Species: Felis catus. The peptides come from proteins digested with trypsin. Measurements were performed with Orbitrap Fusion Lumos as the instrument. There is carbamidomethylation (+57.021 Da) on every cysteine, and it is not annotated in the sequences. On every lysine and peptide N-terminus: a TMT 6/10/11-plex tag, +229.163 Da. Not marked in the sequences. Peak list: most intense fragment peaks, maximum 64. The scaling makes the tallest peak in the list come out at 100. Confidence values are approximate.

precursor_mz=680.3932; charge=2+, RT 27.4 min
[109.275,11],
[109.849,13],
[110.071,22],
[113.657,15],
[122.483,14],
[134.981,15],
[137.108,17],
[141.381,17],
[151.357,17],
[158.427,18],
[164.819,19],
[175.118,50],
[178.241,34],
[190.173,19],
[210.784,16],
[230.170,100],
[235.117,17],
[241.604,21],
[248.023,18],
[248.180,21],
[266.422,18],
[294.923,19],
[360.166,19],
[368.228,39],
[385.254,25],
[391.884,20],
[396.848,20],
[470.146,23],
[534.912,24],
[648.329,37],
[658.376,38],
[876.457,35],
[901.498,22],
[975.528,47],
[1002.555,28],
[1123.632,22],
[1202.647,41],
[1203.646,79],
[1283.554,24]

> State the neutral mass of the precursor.
Using (m/z − 1.00728) × 2, the mass is 1358.772 Da.

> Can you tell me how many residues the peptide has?
Residues: 11.

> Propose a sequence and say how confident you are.
QTTTGSAVPIR
Certainty: 99%

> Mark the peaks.
175.118 [y1+]; 230.170 [tag ion]; 368.228 [y3-NH3+]; 385.254 [y3+]; 876.457 [b7+]; 901.498 [y9+]; 975.528 [b8+]; 1002.555 [y10+]

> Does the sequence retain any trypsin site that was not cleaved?
No.

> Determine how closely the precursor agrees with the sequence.
Expected m/z 680.3933; deviation -0.2 ppm.

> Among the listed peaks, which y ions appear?
y1, y3, y9 and y10.

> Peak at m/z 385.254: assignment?
m/z: 385.254 | Ion: y3+ | Description: the last 3 residues (PIR), charge 1+